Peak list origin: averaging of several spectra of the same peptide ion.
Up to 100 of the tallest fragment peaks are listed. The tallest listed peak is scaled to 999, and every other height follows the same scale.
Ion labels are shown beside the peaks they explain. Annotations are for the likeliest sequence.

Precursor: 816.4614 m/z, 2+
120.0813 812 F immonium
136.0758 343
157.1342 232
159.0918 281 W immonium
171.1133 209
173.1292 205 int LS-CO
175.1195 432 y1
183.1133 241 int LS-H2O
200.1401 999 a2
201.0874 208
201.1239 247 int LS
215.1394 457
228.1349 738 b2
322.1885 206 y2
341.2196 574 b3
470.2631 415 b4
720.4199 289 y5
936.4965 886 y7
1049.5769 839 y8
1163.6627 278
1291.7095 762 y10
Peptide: NLLEILSEWLVFR
Confidence: 99%
Modified residues: none
Chemical formula: C78H122N18O20
Theoretical neutral mass: 1630.9083 Da
Order not fixed by the main ion series: N1-L2, S7-E8, W9-V11

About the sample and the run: The sample was sourced from Escherichia coli. The peptide ions were fragmented by HCD.